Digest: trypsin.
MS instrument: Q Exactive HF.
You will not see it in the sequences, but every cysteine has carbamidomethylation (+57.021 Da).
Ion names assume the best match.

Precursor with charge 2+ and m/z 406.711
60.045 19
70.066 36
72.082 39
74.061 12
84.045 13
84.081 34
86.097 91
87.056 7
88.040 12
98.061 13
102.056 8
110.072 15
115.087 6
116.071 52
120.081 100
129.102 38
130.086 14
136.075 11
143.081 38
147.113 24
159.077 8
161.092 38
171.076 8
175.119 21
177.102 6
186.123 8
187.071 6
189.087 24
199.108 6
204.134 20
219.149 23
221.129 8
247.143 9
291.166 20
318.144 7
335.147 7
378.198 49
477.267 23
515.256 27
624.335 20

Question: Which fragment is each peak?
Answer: a(1) 60.045 | immonium V 72.082 | immonium T 74.061 | immonium K-NH3 84.081 | immonium F 120.081 | y(1)-H2O 129.102 | y(1)-NH3 130.086 | y(1) 147.113 | a(2) 161.092 | b(2)-H2O 171.076 | y(2)-H2O 186.123 | b(2) 189.087 | y(2) 204.134 | internal-FV-CO 219.149 | internal-FV 247.143 | y(3) 291.166 | b(3)-H2O 318.144 | y(4) 378.198 | y(5) 477.267 | y(6) 624.335

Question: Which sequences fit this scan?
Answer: STFVSSGK
Estimated probability: 0.99
Runners-up: n/a